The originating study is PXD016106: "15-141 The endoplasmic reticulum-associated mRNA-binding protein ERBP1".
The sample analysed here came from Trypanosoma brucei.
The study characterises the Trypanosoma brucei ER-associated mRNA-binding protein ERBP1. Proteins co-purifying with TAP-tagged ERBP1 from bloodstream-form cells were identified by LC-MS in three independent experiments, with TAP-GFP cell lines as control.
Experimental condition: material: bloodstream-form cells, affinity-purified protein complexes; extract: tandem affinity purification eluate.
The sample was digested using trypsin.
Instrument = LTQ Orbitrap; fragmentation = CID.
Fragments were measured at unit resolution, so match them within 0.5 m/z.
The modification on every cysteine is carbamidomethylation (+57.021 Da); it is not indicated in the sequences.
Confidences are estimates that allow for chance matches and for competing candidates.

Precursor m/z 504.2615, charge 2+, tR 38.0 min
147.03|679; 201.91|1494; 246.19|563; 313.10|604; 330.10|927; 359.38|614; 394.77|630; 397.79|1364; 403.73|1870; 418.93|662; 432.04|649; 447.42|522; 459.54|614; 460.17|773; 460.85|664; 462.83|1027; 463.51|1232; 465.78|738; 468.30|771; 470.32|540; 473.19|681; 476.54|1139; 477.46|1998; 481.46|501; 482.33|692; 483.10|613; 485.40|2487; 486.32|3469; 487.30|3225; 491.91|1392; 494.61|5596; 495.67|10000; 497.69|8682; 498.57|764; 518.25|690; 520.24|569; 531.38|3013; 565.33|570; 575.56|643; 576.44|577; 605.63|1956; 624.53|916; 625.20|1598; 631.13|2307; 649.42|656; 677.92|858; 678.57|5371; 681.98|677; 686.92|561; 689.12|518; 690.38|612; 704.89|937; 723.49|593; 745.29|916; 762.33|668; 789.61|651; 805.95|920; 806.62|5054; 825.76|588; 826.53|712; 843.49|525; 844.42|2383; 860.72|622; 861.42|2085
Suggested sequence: SNQFGDLVK (0.99)
Chemical formula: C44H70N12O15 | Precursor mass error: +0.1 ppm | Explained intensity: 41% | Bond coverage: 6 of 8 | Protein match: Clathrin heavy chain (Tb10.70.0830, Q38B01) | Protein positions: 1161-1169 | Taxon: Trypanosoma brucei | Residues the ladder does not order: S1-N2, G5-D6
Labelled peaks:
495.67 parent-H2O²⁺
678.57 y6
806.62 y7
531.38 y5
844.42 b8-NH3
861.42 b8
477.46 b4
403.73 y7²⁺
201.91 b2
330.10 b3
745.29 b7-NH3
460.17 b4-NH3
147.03 y1
762.33 b7
649.42 b6
359.38 y3
313.10 b3-NH3
246.19 y2
843.49 b8-H2O